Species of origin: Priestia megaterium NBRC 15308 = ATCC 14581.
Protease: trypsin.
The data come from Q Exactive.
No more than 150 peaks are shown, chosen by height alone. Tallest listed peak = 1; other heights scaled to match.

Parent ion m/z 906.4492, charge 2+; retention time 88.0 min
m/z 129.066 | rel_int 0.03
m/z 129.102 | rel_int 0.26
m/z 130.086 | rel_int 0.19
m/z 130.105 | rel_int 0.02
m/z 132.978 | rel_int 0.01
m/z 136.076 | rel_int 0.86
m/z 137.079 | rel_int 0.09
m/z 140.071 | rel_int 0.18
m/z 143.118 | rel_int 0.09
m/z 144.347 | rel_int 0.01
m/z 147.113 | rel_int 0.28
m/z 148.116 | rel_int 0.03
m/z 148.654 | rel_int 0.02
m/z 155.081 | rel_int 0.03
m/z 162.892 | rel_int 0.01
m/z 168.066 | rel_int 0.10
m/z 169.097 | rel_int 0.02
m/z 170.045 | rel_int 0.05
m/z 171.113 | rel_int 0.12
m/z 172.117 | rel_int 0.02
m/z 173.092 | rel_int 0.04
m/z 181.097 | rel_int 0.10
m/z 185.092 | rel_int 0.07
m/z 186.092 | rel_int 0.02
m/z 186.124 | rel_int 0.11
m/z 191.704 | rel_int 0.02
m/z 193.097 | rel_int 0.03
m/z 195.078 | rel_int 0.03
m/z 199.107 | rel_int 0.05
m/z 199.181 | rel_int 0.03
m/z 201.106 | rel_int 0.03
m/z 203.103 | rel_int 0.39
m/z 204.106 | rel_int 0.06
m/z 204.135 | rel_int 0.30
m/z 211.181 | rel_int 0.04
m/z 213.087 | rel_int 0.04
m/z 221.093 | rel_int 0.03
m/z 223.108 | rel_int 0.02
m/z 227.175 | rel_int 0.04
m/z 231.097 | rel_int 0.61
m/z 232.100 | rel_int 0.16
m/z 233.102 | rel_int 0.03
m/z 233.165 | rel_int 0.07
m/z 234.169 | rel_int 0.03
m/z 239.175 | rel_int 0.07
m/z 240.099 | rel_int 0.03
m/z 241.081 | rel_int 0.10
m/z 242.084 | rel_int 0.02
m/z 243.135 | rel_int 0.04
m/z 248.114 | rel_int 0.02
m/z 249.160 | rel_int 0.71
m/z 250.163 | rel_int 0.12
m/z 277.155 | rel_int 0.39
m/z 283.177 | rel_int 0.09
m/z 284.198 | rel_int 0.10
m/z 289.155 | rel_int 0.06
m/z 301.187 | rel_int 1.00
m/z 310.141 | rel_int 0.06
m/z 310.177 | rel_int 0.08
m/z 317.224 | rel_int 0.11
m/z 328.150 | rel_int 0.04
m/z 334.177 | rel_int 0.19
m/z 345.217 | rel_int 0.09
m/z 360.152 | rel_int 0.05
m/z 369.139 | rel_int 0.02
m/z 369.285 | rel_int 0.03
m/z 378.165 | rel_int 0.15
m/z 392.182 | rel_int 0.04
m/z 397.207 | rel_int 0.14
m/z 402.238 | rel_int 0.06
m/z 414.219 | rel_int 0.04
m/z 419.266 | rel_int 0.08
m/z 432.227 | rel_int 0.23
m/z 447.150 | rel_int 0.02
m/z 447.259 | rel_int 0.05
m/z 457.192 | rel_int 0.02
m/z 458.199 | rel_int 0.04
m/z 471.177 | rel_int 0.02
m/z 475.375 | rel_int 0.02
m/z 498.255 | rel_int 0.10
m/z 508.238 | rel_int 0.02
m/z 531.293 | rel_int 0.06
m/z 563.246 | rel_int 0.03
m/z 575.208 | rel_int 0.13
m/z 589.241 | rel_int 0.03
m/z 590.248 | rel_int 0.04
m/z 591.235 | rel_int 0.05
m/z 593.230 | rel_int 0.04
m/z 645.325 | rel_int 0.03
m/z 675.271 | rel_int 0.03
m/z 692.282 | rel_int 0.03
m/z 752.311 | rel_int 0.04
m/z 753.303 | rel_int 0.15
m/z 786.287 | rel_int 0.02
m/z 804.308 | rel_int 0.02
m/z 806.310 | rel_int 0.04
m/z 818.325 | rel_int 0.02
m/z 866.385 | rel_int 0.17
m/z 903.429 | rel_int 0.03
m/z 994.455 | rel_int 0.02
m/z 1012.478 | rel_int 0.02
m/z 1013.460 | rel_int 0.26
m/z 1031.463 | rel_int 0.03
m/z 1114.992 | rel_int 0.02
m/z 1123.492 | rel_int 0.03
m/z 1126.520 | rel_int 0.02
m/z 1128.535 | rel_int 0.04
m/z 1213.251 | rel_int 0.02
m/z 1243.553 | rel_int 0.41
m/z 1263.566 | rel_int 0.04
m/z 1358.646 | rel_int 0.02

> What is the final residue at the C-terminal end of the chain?
Lysine, written K.

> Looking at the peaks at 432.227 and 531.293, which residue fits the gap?
gap=99.066; residue=valine (V); residue mass=99.068

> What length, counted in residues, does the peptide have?
16 residues.

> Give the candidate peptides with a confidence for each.
YLLGIEEGNYEVMPGK, near certain

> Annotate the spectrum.
- 129.102: y(1)-H2O
- 130.086: y(1)-NH3
- 130.105: y(1)-H2O iso1
- 136.076: imm. Y
- 137.079: imm. Y iso1
- 147.113: y(1)
- 148.116: y(1) iso1
- 186.124: y(2)-H2O
- 204.135: y(2)
- 249.160: a(2)
- 250.163: a(2) iso1
- 277.155: b(2)
- 283.177: y(3)-H2O
- 284.198: LLG internal
- 301.187: y(3)
- 392.182: YEV internal
- 414.219: y(4)-H2O
- 419.266: a(4)
- 432.227: y(4)
- 447.259: b(4)
- 531.293: y(5)
Further peaks fit a co-eluting peptide: TEFLYMGREDLPTEEEQFTSYK [z=3] - b(2) 231.097, y(2) 310.177, b(3) 378.165, y(3) 397.207, y(4) 498.255, y(5) 645.325, y(8) 1031.463